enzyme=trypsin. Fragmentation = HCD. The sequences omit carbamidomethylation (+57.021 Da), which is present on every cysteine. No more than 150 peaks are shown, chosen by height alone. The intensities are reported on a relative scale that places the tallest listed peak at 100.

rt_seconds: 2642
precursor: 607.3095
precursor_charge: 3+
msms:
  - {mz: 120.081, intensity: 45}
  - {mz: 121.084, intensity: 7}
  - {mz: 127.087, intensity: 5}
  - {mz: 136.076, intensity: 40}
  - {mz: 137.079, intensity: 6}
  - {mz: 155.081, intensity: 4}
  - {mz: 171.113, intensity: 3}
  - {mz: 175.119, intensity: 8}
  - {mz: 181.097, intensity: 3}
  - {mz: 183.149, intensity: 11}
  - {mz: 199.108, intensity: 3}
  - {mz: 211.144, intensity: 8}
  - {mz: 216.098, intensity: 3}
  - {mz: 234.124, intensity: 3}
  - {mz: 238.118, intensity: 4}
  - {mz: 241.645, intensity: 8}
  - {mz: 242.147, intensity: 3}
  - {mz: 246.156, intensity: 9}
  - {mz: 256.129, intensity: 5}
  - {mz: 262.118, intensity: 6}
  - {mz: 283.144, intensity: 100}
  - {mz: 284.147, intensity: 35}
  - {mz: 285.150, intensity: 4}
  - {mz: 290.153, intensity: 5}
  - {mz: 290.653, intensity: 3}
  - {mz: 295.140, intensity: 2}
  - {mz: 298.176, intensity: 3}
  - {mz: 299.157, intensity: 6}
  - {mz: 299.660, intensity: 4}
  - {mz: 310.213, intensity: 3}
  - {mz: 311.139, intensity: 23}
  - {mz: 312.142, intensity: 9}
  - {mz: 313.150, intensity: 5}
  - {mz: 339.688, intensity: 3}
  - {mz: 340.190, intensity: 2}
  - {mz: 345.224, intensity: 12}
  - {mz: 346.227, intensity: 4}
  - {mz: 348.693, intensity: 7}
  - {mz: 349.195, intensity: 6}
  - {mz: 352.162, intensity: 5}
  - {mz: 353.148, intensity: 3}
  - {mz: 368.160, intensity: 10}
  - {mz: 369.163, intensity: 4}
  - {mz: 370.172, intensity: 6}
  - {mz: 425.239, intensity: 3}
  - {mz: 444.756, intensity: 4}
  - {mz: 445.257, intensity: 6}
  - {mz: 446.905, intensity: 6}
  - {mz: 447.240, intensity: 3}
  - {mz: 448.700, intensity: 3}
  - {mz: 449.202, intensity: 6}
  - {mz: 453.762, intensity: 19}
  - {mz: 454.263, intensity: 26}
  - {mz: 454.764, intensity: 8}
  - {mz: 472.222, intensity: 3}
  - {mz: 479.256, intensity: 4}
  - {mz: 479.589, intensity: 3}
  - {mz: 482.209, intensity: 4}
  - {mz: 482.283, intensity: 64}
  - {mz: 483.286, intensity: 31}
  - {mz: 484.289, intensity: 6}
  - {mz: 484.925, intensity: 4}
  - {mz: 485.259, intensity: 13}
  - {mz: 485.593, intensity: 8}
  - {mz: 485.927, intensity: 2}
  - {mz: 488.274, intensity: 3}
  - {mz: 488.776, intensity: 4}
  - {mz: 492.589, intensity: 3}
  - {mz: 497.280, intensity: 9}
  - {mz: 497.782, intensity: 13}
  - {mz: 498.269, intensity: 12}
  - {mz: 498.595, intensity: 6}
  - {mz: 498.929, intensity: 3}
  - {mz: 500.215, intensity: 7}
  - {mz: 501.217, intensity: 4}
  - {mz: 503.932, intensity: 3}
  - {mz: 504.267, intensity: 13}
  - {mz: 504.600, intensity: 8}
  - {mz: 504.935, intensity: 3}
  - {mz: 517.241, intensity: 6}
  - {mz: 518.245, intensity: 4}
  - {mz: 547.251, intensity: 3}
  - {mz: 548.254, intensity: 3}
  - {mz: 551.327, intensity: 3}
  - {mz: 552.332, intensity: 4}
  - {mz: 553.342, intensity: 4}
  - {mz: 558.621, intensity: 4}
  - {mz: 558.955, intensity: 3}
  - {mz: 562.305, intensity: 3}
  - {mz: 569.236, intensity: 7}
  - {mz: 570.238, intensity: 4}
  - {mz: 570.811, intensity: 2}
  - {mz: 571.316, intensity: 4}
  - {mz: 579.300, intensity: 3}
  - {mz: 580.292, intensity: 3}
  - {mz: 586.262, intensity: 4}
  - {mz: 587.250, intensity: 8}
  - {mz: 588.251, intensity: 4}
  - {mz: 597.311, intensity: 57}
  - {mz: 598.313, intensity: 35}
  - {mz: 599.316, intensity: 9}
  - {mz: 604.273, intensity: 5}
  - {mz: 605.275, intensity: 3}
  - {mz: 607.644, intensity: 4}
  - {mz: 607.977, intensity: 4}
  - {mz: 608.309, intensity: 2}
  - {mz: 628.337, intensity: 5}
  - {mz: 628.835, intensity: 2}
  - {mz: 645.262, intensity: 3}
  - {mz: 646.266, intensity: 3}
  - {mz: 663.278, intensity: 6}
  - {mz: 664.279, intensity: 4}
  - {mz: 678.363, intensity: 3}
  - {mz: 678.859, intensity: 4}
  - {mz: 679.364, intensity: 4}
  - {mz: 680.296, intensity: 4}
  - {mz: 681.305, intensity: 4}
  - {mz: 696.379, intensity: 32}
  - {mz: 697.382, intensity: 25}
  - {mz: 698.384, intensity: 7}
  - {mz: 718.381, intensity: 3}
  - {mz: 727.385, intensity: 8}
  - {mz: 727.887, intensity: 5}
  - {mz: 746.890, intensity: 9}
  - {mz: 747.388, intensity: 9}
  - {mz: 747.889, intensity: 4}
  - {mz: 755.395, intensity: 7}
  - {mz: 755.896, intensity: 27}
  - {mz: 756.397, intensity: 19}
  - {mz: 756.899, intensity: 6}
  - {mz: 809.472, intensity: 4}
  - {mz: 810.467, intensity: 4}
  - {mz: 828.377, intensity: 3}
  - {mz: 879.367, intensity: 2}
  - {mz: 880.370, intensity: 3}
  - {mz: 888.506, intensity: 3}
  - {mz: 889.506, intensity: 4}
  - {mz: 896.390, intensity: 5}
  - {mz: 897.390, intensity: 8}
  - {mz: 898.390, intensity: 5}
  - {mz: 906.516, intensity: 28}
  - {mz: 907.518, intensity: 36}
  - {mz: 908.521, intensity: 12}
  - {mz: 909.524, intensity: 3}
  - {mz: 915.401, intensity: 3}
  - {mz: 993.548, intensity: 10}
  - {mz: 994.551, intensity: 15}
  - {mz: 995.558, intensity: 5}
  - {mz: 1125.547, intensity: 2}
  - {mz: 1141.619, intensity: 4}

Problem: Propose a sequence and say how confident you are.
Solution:
1) FYGPTNFSPIVN[+0.9840]HVAR, very high, 99%

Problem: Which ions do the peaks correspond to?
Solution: 283.144 a2, 482.283 y4, 597.311 y5, 120.081 imm. F, 136.076 imm. Y, 598.313 y5+i, 284.147 a2+i, 696.379 y6, 483.286 y4+i, 906.516 y8, 697.382 y6+i, 311.139 b2, 453.762 y8^2, 345.224 y3, 183.149 int(PI-CO), 993.548 y9, 368.160 b3, 497.280 y9^2, 312.142 b2+i, 246.156 y2, 599.316 y5+2i, 211.144 int(PI), 175.119 y1, 241.645 y4^2, 698.384 y6+2i, 755.395 y14^2, 121.084 imm. F+i, 348.693 y6^2, 262.118 int(NF), 137.079 imm. Y+i, 299.157 y5^2, 484.289 y4+2i, 370.172 int(GPTN), 663.278 b6-NH3, 349.195 y6^2+i, 313.150 int(PTN), 256.129 int(GPT), 127.087 int(GP-CO), 896.390 b8-H2O, 352.162 int(VN[+0.9840]H), 285.150 a2+2i, 238.118 int(GPT-H2O), 369.163 b3+i, 155.081 int(GP), 299.660 y5^2+i, 678.859 y12^2+i, 679.364 y12^2+2i, 664.279 b6-NH3+i, 484.925 y13^3, 346.227 y3+i, 298.176 int(SPI), 242.147 y4^2+i, 678.363 y12^2, 171.113 int(VA), 548.254 b5-H2O, 216.098 int(TN), 488.274 y9-H2O^2, 503.932 y14^3, 425.239 int(PIVN[+0.9840]), 199.108 int(PT), 181.097 int(PT-H2O), 547.251 int(PTNFS), 234.124 int(NF-CO), 310.213 int(PIV), 570.811 y10^2, 295.140 int(PTN-H2O)